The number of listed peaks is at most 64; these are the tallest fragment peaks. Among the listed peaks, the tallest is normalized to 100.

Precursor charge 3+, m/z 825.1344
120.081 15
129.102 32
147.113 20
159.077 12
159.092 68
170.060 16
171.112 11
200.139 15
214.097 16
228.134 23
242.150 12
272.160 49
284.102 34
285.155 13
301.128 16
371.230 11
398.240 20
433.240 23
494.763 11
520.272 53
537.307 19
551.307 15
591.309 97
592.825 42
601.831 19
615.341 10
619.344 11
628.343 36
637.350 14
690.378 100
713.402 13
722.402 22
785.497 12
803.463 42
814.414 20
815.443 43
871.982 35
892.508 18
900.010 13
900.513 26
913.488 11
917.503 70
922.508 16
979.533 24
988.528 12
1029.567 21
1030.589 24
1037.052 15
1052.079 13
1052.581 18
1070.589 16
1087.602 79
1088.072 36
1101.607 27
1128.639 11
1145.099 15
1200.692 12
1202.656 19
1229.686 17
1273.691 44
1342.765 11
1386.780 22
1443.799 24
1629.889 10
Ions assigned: 690.378: y8; 591.309: y7; 1087.602: y12; 917.503: y10; 520.272: y6; 272.160: b3; 1273.691: b12; 803.463: y9; 592.825: b11-H2O++; 628.343: b12-H2O++; 129.102: y1-H2O; 1101.607: b10; 1443.799: b14; 1030.589: y11; 228.134: internal NL; 433.240: y5; 1386.780: b13; 722.402: b14++; 147.113: y1; 398.240: internal LGLN; 601.831: b11++; 1202.656: b11; 1052.581: y21++ 13C; 892.508: b17++; 1070.589: y12-NH3; 120.081: imm. F; 551.307: b10++; 200.139: y2-H2O; 637.350: b12++; 713.402: b14-H2O++; 285.155: internal GLN; 1052.079: y21++; 242.150: internal ALG; 159.077: b2; 988.528: b9; 1200.692: y13; 494.763: b9++; 371.230: b4; 171.112: internal GL
Best candidate: TGLVEFARNLTALGLNLVASGGTAK
Probability correct: 99%
Molecular formula: C109H185N31O34 | Monoisotopic mass: 2472.3700 Da | Backbone bonds with an ion: 16 of 24 | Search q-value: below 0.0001 | Protein match: Bifunctional purine biosynthesis protein ATIC (ATIC, P31939) | Protein positions: 15-39 | Taxon: Homo sapiens | Observed mass: 2472.381 Da
Likely co-fragmented peptide: WNTDNTLGTEITVEDQLARGLK/3 at m/z 825.42, with 301.128: b2; 785.497: y7; 1029.567: y9; 1128.639: y10; 1229.686: y11; 1342.765: y12; 1629.889: y15

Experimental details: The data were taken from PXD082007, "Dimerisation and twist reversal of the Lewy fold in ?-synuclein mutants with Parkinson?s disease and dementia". organism=Homo sapiens. Conditions of this sample: material: brain; extract: sarkosyl-insoluble fraction; clinical group: Parkinson's disease; method: label-free LC-MS/MS, Q Exactive Plus. Cleaved with trypsin. Peptides were fragmented with HCD.